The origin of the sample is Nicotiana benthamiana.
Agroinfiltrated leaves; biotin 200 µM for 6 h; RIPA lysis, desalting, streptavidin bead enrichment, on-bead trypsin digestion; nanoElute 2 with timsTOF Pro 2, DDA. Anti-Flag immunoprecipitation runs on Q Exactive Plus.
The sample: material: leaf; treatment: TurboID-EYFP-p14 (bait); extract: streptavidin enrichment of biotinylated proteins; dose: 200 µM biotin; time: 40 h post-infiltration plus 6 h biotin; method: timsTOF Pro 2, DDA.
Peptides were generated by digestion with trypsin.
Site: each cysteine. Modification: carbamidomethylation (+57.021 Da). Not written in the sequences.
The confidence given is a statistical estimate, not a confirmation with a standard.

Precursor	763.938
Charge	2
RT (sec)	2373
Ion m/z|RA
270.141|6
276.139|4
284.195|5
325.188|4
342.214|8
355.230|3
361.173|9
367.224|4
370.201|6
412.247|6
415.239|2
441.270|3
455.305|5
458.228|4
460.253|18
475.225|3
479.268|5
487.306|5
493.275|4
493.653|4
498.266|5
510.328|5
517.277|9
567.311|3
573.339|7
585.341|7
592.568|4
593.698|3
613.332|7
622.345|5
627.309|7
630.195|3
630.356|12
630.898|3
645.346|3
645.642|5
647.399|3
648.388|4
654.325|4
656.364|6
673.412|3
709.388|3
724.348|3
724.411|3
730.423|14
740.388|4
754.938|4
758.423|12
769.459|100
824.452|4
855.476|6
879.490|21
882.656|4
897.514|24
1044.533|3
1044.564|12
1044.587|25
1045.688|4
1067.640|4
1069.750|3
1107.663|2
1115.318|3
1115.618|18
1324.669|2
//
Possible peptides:
1. LGIQAFQPVLVEGR | 0.99
Formula: C70H115N19O19; Calculated monoisotopic mass: 1525.8617 Da; Cleavages seen: 8 of 13; Precursor neutral mass: 1525.861 Da
Assignments: 284.195 is b3; 325.188 is int QPV; 441.270 is int VLVE; 460.253 is y4; 573.339 is y5; 613.332 is b6-17; 622.345 is y11(2+); 630.356 is b6; 730.423 is a7; 754.938 is prec-18(2+); 758.423 is b7; 769.459 is y7; 855.476 is b8; 897.514 is y8; 1044.587 is y9; 1067.640 is b10; 1115.618 is y10